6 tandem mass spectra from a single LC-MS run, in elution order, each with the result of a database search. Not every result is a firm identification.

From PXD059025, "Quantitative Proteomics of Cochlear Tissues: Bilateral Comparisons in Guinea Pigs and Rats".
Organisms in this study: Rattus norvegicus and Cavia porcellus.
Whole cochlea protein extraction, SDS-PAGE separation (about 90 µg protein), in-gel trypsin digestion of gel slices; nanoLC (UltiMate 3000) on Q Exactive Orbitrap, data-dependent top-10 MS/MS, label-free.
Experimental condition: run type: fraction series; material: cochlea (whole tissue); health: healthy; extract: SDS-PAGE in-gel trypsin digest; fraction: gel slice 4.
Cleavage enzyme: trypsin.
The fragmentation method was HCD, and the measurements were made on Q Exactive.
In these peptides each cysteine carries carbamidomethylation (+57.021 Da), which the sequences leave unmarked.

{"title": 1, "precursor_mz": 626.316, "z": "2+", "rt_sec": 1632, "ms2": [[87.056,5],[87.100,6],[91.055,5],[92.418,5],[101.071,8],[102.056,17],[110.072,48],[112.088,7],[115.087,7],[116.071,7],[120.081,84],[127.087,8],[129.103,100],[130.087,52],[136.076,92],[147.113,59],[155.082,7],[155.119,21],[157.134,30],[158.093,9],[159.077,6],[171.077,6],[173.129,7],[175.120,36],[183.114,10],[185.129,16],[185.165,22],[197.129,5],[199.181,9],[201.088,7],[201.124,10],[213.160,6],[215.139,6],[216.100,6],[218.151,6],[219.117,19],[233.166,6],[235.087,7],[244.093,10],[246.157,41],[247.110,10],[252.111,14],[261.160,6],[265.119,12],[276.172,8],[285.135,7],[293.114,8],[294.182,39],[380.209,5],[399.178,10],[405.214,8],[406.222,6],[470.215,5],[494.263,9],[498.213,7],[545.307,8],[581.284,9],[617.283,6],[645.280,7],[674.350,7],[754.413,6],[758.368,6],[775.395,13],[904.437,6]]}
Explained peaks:
y1	147.11
y2	294.18
y4	494.26
y6	754.41
b2	247.11
b4	498.21
b5	645.28
b6	758.37
y1-H2O	129.10
y1-NH3	130.09
y2-H2O	276.17
y3-H2O	405.21
b2-CH4SO	183.11
b5-CH4SO	581.28
a2	219.12
NHF internal	399.18
Imm-N	87.06
Imm-E	102.06
Imm-H	110.07
Imm-F	120.08
ID: M(ox)VNHFIAEFK
Est. probability: 0.65
Also possible: anything else (prob. 0.35)
Observed mass: 1250.617 Da

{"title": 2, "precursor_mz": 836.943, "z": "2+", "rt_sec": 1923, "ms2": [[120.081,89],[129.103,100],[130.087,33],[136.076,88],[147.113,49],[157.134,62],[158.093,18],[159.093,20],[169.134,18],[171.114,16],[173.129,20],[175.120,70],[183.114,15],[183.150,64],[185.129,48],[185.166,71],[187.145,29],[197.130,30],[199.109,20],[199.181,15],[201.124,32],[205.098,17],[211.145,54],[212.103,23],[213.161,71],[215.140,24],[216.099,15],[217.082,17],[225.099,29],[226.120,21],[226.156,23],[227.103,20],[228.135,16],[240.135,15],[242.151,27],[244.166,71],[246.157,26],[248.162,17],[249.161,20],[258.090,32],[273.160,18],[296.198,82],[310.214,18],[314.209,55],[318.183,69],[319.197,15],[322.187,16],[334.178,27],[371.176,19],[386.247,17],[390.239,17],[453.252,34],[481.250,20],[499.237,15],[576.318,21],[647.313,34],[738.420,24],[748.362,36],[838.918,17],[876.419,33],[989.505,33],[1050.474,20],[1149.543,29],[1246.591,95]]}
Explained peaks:
y1	147.11
y2	248.16
y3	319.20
y4	390.24
y5	576.32
y9	1050.47
y10	1149.54
b2	185.13
y1-H2O	129.10
y1-NH3	130.09
a2	157.13
Imm-W	159.09
ID: ALQPIVSEEEWAATK selected as M+1
Est. probability: 0.95
Elemental formula: C75H118N18O25
Observed mass: 1671.871 Da (M+1 peak)

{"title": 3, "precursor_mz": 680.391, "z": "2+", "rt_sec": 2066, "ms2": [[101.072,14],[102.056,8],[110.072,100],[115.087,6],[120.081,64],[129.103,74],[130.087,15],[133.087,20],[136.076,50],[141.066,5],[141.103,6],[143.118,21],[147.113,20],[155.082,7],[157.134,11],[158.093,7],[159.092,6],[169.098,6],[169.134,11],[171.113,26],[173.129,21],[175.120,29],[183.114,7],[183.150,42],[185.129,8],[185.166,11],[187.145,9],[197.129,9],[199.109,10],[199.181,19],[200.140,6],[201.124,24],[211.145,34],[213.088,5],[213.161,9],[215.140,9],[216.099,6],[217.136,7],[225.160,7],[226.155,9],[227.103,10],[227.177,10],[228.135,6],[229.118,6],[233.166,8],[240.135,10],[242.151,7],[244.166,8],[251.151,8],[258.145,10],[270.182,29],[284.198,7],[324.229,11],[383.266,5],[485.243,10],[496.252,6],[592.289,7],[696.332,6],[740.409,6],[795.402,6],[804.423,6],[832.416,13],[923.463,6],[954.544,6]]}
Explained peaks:
y1	175.12
y4	496.25
y6	696.33
y7	795.40
y8	923.46
b2	211.15
b3	324.23
y1-NH3	158.09
a2	183.15
Imm-Q	101.07
Imm-E	102.06
Imm-Y	136.08
ID: PILLQVAESAYR
Est. probability: 0.90
Elemental formula: C62H102N16O18
Observed mass: 1358.767 Da

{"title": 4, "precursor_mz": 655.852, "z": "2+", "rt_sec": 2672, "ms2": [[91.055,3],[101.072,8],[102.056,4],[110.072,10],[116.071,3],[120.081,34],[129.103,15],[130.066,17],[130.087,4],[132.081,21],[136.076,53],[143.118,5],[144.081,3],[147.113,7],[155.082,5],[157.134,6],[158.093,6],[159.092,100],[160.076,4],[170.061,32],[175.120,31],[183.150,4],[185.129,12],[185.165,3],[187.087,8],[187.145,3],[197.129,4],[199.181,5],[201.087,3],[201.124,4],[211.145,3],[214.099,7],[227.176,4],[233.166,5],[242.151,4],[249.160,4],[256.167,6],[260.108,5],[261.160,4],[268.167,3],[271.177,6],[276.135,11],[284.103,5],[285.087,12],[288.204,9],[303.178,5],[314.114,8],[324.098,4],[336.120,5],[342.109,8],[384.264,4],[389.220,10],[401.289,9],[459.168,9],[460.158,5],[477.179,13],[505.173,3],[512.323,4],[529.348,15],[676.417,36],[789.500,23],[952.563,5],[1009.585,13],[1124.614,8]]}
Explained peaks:
y1	175.12
y2	288.20
y3	401.29
y4	529.35
y5	676.42
y6	789.50
y7	952.56
y8	1009.59
y9	1124.61
y1-NH3	158.09
y2-NH3	271.18
y3-NH3	384.26
y4-NH3	512.32
b2-H2O	284.10
b2-NH3	285.09
b3-NH3	342.11
b4-NH3	505.17
LL-CO internal	199.18
LL internal	227.18
LF-CO internal	233.17
QL internal	242.15
LF internal	261.16
FQ internal	276.14
N(deam)GY internal	336.12
LFQ internal	389.22
Imm-Q	101.07
Imm-F	120.08
Imm-Y	136.08
Imm-W	159.09
ID: WN(deam)GYLFQLLR
Est. probability: 0.99
Elemental formula: C64H91N15O15
Observed mass: 1309.689 Da

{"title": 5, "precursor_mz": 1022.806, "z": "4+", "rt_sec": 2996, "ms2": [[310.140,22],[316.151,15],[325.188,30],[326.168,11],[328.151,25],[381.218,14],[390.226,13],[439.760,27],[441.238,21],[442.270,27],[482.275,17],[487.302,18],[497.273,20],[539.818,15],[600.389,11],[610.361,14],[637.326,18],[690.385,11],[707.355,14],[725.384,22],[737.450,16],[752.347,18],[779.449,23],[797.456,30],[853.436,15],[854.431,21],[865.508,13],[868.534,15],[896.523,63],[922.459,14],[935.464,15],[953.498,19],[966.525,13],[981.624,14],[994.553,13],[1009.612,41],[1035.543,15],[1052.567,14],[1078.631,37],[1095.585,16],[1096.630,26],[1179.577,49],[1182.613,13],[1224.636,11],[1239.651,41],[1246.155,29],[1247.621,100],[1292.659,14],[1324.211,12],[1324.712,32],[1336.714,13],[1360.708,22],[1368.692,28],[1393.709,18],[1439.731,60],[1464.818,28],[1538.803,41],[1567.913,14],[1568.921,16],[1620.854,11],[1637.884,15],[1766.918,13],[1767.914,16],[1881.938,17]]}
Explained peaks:
y4	487.30
y5	600.39
y6	737.45
y7	865.51
y8	994.55
y9	1095.59
y10	1182.61
y11	1239.65
y12	1368.69
y13	1439.73
y14	1538.80
y15	1637.88
y16	1766.92
y17	1881.94
y23^2	1246.16
b4	482.28
b7	797.46
b8	896.52
b9	1009.61
b10	1096.63
y15-NH3	1620.85
b7-H2O	779.45
b7-H2O^2	390.23
b8-H2O^2	439.76
b10-H2O	1078.63
b10-H2O^2	539.82
b14-H2O	1464.82
a8	868.53
SLD internal	316.15
PGTLQ internal	497.27
PGTLQL internal	610.36
y16+i	1767.91
ID: RLPDLTTVISLDASLPGTLQLDEVVAEGSTEQHLAQLR selected as M+2
Est. probability: 0.98
Elemental formula: C177H297N49O61
Observed mass: 4087.195 Da (M+2 peak)

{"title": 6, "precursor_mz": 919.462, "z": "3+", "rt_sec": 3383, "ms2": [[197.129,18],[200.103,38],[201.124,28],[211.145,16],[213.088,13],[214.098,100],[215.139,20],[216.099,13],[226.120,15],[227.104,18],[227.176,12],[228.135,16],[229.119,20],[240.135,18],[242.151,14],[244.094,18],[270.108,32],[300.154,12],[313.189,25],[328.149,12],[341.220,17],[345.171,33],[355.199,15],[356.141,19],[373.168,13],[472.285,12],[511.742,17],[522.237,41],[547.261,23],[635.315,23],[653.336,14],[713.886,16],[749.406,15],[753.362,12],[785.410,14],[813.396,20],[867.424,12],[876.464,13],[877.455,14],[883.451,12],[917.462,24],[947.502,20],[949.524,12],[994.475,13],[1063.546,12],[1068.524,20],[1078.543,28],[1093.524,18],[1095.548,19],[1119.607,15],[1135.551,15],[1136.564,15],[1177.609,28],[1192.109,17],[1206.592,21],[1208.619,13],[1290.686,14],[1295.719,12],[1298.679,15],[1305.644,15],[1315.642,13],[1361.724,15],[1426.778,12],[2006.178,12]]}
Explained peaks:
y5	522.24
y6	635.32
y8	876.46
y9	947.50
y10	1078.54
y11	1177.61
y12	1290.69
y13	1361.72
y23^2	1192.11
b2	373.17
y2-NH3	201.12
a2	345.17
SGA internal	216.10
PGD internal	270.11
AQL internal	313.19
ID: WWPGDLGCLATHAIVMAQLICSGAK selected as M+1
Est. probability: 0.90
Elemental formula: C123H191N33O33S3
Observed mass: 2755.364 Da (M+1 peak)